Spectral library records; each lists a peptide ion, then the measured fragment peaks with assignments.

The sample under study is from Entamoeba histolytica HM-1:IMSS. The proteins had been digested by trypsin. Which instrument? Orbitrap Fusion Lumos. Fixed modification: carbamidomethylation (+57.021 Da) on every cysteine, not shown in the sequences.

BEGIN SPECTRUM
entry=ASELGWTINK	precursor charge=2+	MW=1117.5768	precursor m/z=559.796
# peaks
[120.081,595]
[129.102,303] y1-H2O
[130.065,68]
[130.086,100] y1-NH3
[131.081,312] a2
[132.077,691]
[136.076,799]
[141.066,320] b2-H2O
[147.113,199] y1
[159.076,342] b2
[159.091,157] imm W
[171.076,123]
[173.092,82]
[173.128,63]
[175.119,207]
[184.071,98]
[189.087,144]
[197.128,113]
[199.071,143]
[201.124,72]
[207.113,65]
[209.055,197]
[215.139,200]
[217.082,190]
[226.082,325]
[226.118,93]
[233.165,365]
[242.114,230]
[243.109,438]
[244.128,123] y2-NH3
[244.213,236]
[260.124,77] a3
[261.156,583] y2
[269.093,68]
[270.108,717] b3-H2O
[288.119,235] b3
[300.203,109]
[327.146,137] internal-GWT-H2O
[328.128,68]
[330.164,67] internal-SEL
[331.161,104]
[345.156,182] internal-GWT
[356.124,84]
[374.240,186] y3
[390.177,193]
[440.230,189]
[458.238,92] internal-LGWT
[468.224,67]
[475.288,375] y4
[549.244,148]
[566.271,624]
[587.289,103]
[661.366,195] y5
[662.330,79]
[679.355,460]
[718.387,999] y6
[831.471,442] y7
[842.417,360]
[913.453,326]
[960.514,153] y8
[984.492,164]
[985.496,181]
[1085.534,91]
[1086.543,97]
END SPECTRUM
Estimated confidence: very strong

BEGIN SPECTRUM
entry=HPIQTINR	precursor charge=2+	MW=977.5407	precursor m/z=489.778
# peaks
[110.071,981] imm H
[119.643,50]
[122.696,55]
[129.102,237]
[145.745,55]
[147.113,109]
[149.045,116]
[167.055,167]
[175.119,286] y1
[183.149,203] internal-PI-CO
[211.145,54] internal-PI
[235.119,246] b2
[242.135,54]
[244.212,69]
[245.095,79]
[255.928,57]
[271.264,47]
[294.149,98]
[318.825,55]
[327.201,68]
[330.193,158] b3-H2O
[391.200,92]
[400.984,416]
[414.081,52]
[418.995,999]
[421.249,98] y7++
[426.272,304]
[458.285,84]
[480.772,845] prec-H2O++
[503.295,137] y4
[631.354,401] y5
[744.434,335] y6
[786.419,61]
[841.487,691] y7
[989.418,60]
END SPECTRUM
Estimated confidence: very strong

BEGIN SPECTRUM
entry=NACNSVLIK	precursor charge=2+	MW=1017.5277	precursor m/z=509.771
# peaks
[113.071,105]
[115.050,69]
[129.102,157] y1-H2O
[130.086,180] y1-NH3
[133.043,220] imm C(cam)
[136.076,103]
[141.066,303]
[147.113,501] y1
[158.092,999] a2
[169.061,49] b2-NH3
[182.081,276]
[184.072,31]
[185.165,445] internal-VL-CO
[186.087,384] b2
[213.160,208] internal-VL
[215.048,34]
[221.057,29]
[227.175,36] internal-LI
[232.075,52] internal-AC
[239.103,60]
[260.197,245] y2
[270.181,38]
[271.185,38]
[275.081,87] internal-CN
[296.124,74]
[297.128,137]
[300.191,51] internal-SVL
[301.097,33]
[301.151,112] internal-NSV
[312.065,58]
[328.207,31] y6-H2O++
[329.091,46] b3-NH3
[344.102,67] internal-CNS-H2O
[346.118,105] b3
[362.113,75] internal-CNS
[373.281,270] y3
[396.196,75]
[414.234,115] internal-NSVL
[417.231,72] y7++
[417.727,29]
[433.187,38]
[443.170,120]
[444.160,31]
[457.741,66]
[461.182,71] internal-CNSV
[472.349,64] y4
[524.192,60]
[542.205,67]
[556.255,41]
[557.242,33]
[559.380,176] y5
[574.265,82]
[594.200,30]
[627.290,42]
[655.285,69]
[656.397,44] y6-NH3
[673.424,481] y6
[686.148,28]
[725.292,32]
[727.429,33]
[816.429,82] y7-NH3
[833.453,654] y7
[904.490,136] y8
[914.475,718]
END SPECTRUM
Estimated confidence: very strong

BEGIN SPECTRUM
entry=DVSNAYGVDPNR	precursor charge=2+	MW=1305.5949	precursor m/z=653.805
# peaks
[136.076,90] imm Y
[142.086,21]
[143.118,20]
[147.113,49]
[149.045,18]
[158.092,27] y1-NH3
[169.097,20]
[171.149,29]
[174.087,19] internal-SN-CO
[175.119,109] y1
[185.056,24]
[186.087,38] internal-NA
[187.108,581] a2
[202.082,171] internal-SN
[207.113,20]
[213.123,21]
[215.103,241] b2
[228.098,20]
[241.118,18]
[244.165,51]
[244.212,53]
[255.109,26] internal-SNA-H2O
[273.119,144] internal-SNA
[284.124,53] b3-H2O
[298.097,32]
[300.203,24]
[302.133,48] b3
[305.150,25]
[329.147,17]
[355.069,17]
[359.028,34]
[361.027,30]
[368.205,17] y3-H2O
[369.188,89] y3-NH3
[386.215,999] y3
[388.168,22]
[391.162,54]
[398.168,52] b4-H2O
[399.151,22] b4-NH3
[416.178,21] b4
[431.087,17]
[442.194,25]
[452.177,16]
[459.220,17] a5
[469.203,26] b5-H2O
[470.190,32] b5-NH3
[487.215,170] b5
[501.242,135] y4
[541.182,37]
[600.308,67] y5
[605.259,23]
[657.331,546] y6
[678.268,21]
[690.272,19] b7-NH3
[775.321,43]
[803.370,17] y7-NH3
[820.393,490] y7
[891.431,206] y8
[988.449,23] y9-NH3
[1005.472,90] y9
[1075.481,60] y10-NH3
[1092.505,198] y10
[1202.537,22]
[1203.547,22]
END SPECTRUM
Estimated confidence: very strong

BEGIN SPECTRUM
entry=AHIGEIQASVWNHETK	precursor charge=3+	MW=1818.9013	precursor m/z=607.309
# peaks
[155.081,53]
[159.077,49] internal-AS
[159.092,161] imm W
[159.113,77]
[166.061,113]
[171.113,59] internal-IG
[175.119,56]
[181.108,190] a2
[187.071,79] internal-GE
[192.077,179]
[209.103,999] b2
[215.139,65]
[221.084,105]
[225.043,107]
[235.108,89]
[239.095,108]
[242.150,87] internal-IQ
[244.166,112]
[244.213,201]
[248.161,179] y2
[262.118,68]
[267.108,70] internal-HE
[297.174,67]
[299.062,45]
[300.156,197] internal-IGE
[300.203,126]
[311.172,61] b6++
[322.188,214] b3
[359.192,69] y3-H2O
[375.201,96] b7++
[407.696,92] y6++
[434.237,51]
[439.276,55]
[480.255,50] a5
[498.268,87]
[508.252,434] b5
[514.262,215] y4
[567.231,84] internal-WNHE
[591.784,57] y10-NH3++
[593.341,73] a6
[611.280,51] y5-NH3
[621.335,408] b6
[628.305,199] y5
[638.364,70]
[726.344,74]
[749.395,195] b7
[749.869,49] y13++
[751.409,142]
[753.334,70]
[796.370,55] y6-H2O
[797.360,81] y6-NH3
[814.384,456] y6
[820.431,83] b8
[824.370,47]
[889.452,121] b9-H2O
[907.467,63] b9
[913.451,194] y7
[983.464,54] y8-NH3
[1000.483,300] y8
[1053.516,57] y9-H2O
[1054.504,47] y9-NH3
[1071.520,316] y9
[1182.557,95] y10-NH3
[1199.583,61] y10
END SPECTRUM
Estimated confidence: very strong

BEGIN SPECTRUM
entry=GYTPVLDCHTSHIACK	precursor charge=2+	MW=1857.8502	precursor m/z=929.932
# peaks
[169.133,255] internal-PV-CO
[193.097,408] a2
[197.129,207] internal-PV
[199.108,38] internal-TP
[221.092,441] b2
[232.075,48] internal-AC
[276.134,98]
[277.119,41]
[289.133,54] y2-H2O
[298.176,75] internal-TPV
[304.129,70] b3-H2O
[307.144,314] y2
[310.212,69] internal-PVL
[322.139,252] b3
[375.165,47]
[378.181,400] y3
[401.182,47] b4-H2O
[425.241,156] internal-PVLD
[491.264,111] y4
[500.252,66] b5-H2O
[518.260,48] b5
[524.236,88]
[580.783,50]
[614.764,40] y10++
[616.298,67]
[623.234,45]
[628.325,114] y5
[662.300,47] y11-H2O++
[671.305,282] y11++
[696.314,83]
[715.354,170] y6
[720.840,54] y12++
[722.330,55] internal-PVLDCH
[760.359,117] y13-H2O++
[769.365,999] y13++
[810.885,64] y14-H2O++
[811.385,76] y14-H2O++ isotope
[816.404,196] y7
[819.890,260] y14++
[823.365,46]
[851.349,91]
[920.926,90] prec-H2O++
[953.458,165] y8
[964.431,53]
[1029.454,42]
[1035.470,44]
[1047.459,119]
[1113.492,239] y9
[1160.548,117]
[1210.513,40] y10-H2O
[1211.488,39] y10-NH3
[1228.519,360] y10
[1231.584,113]
[1323.585,63] y11-H2O
[1340.609,53] a12
[1341.605,370] y11
[1350.580,37] b12-H2O
[1368.598,70] b12
[1391.623,50]
[1440.669,66] y12
[1481.682,88] b13
[1519.718,67] y13-H2O
[1537.724,522] y13
[1552.721,59] b14
END SPECTRUM
Estimated confidence: very strong